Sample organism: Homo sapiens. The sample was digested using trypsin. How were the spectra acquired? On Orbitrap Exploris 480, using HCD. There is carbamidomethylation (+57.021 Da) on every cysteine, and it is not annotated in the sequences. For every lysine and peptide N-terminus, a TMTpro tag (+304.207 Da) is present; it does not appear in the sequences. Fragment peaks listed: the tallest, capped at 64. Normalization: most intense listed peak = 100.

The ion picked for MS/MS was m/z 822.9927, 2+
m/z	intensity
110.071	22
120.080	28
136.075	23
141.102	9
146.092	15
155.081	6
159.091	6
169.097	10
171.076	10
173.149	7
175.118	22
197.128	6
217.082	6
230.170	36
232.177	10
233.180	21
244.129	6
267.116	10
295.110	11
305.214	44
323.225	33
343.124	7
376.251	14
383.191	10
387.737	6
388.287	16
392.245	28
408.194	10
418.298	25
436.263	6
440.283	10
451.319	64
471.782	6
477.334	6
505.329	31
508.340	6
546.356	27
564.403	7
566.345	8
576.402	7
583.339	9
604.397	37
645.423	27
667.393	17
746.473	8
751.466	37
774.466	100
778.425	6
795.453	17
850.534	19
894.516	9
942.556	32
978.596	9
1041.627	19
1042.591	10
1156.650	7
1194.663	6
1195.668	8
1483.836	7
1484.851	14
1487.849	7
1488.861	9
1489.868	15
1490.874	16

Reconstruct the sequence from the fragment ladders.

The precursor appears at m/z 822.9927 with charge 2+; its neutral mass is 1643.971 Da.

Start at 19.018 (water plus a proton) and follow the y series from the C-terminus:
y1 451.319: +432.301 = K(+304.21)
y2 566.345: +115.026 = D
y3 667.393: +101.048 = T
y4 795.453: +128.060 = Q
y5 894.516: +99.063 = V
Final y -> MH+: 750.46 = a gap (residues unknown)

b ladder, read from the N-terminal end, beginning with a proton (1.007):
b1 392.245: +391.238 = S with the terminal +304.21
b2 505.329: +113.084 = L/I
b3 604.397: +99.068 = V
b4 751.466: +147.069 = F
b5 850.534: +99.068 = V
b6 978.596: +128.062 = Q
b8 1194.663: +216.067 = a mass that would fit D + T, or E + S
What is left from the last b ion to MH+ less water: 432.30 = K(+304.21)

Sequence matched: SLVFVQTDK (theoretical mass 1643.974 Da). The masses do not tell L from I, so that choice is not read from the ladders.

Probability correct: 0.99
Peak labels: 120.08 F immonium | 305.21 tag ion | 392.25 b1 | 451.32 y1 | 477.33 a2 | 505.33 b2 | 566.35 y2 | 576.40 a3 | 604.40 b3 | 667.39 y3 | 751.47 b4 | 778.43 y4-NH3 | 795.45 y4 | 850.53 b5 | 894.52 y5 | 978.60 b6 | 1194.66 b8 | 1195.67 b8 M+1